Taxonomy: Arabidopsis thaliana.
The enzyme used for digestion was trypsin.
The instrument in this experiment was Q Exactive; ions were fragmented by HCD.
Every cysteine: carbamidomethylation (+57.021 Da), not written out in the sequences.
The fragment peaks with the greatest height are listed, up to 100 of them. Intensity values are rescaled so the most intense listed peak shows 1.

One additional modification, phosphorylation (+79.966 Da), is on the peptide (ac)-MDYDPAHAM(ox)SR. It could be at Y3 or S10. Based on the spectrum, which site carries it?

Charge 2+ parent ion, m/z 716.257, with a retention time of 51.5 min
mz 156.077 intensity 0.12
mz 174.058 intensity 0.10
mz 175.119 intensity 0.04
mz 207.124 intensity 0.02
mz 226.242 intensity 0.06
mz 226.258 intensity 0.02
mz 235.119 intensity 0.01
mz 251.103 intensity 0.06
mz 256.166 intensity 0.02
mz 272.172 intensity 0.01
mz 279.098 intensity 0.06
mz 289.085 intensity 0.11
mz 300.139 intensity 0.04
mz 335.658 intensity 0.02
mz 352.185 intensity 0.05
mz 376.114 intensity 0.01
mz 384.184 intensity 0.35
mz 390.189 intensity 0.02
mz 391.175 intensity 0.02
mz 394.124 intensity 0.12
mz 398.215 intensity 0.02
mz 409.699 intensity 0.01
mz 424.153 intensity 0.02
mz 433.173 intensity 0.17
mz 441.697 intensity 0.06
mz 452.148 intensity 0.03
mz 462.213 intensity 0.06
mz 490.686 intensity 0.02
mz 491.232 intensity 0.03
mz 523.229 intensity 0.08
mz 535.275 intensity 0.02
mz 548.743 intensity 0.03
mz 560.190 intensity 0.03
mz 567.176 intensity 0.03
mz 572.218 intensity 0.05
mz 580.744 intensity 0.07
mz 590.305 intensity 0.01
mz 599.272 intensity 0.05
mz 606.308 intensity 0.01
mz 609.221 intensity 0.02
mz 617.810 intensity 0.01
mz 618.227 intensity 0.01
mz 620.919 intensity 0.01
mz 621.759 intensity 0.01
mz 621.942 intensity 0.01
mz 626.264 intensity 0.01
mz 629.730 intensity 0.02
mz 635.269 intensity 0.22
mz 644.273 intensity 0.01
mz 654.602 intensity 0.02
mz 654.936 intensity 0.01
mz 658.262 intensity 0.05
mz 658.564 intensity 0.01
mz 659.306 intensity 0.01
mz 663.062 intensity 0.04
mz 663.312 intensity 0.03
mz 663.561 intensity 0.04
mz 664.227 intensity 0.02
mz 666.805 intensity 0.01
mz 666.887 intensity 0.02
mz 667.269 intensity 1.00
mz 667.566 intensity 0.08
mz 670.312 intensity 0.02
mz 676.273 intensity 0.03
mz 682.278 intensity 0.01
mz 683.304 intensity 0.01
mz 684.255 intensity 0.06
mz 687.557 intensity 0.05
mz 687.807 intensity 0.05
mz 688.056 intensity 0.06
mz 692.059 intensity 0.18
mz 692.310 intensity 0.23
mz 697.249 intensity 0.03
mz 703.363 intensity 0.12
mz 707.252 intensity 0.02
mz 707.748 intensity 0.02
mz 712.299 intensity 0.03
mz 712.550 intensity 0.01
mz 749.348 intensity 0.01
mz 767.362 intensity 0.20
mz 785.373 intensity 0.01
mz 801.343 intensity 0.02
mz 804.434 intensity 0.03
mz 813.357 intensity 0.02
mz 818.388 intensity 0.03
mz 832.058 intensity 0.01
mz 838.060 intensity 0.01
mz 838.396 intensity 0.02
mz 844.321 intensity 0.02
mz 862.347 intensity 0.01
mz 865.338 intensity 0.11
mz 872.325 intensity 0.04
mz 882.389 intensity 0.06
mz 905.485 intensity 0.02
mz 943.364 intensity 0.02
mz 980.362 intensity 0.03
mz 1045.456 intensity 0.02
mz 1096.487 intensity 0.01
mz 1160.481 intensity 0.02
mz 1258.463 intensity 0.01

With the modification on S10 there is a fit to y7++ at 433.173, y7 at 865.338 and b7 at 872.325; with it on Y3 there is not. The answer is S10, corresponding to (ac)-MDYDPAHAM(ox)S(ph)R.

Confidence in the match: secure, 99%
Ion assignments:
* 174.058 = b1
* 175.119 = y1
* 251.103 = internal-DY-CO
* 279.098 = internal-DY
* 289.085 = b2
* 300.139 = y5-H3PO4++
* 335.658 = y6-H3PO4++
* 384.184 = y7-H3PO4++
* 391.175 = y3-H3PO4
* 394.124 = internal-DYD
* 424.153 = a3
* 433.173 = y7++
* 441.697 = y8-H3PO4++
* 452.148 = b3
* 462.213 = y4-H3PO4
* 490.686 = y8++
* 523.229 = y9-H3PO4++
* 560.190 = y4
* 567.176 = b4
* 572.218 = y9++
* 580.744 = y10-H3PO4++
* 599.272 = y5-H3PO4
* 629.730 = y10++
* 664.227 = b5
* 667.269 = prec-H3PO4++
* 670.312 = y6-H3PO4
* 684.255 = prec-CH4SO++
* 697.249 = y5
* 707.252 = prec-H2O++
* 707.748 = prec-NH3++
* 767.362 = y7-H3PO4
* 801.343 = y7-CH4SO
* 865.338 = y7
* 872.325 = b7
* 882.389 = y8-H3PO4
* 943.364 = b8
* 980.362 = y8
* 1045.456 = y9-H3PO4
* 1160.481 = y10-H3PO4
* 1258.463 = y10